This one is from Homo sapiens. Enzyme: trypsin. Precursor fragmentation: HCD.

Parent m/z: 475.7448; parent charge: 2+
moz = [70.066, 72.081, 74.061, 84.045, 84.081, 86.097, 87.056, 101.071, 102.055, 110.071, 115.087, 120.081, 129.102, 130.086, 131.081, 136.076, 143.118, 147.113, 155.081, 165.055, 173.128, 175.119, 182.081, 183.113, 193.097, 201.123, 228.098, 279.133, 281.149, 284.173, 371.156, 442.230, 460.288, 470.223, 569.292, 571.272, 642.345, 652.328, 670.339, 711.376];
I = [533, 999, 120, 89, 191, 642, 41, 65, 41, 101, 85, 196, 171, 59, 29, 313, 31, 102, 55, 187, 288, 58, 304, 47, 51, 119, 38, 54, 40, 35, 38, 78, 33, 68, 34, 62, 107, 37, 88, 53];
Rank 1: IGGAIEEVY (about even, 45%)
Observed mass: 949.475 Da
Matched peaks: y1 +Y at 182.08; y2 +V at 281.15; y5 +IEE at 652.33; b7 at 670.34; a2 at 143.12; a7 at 642.35; Imm-V at 72.08; Imm-E-18 at 84.05; Imm-L/I at 86.10; Imm-E at 102.06; Imm-Y at 136.08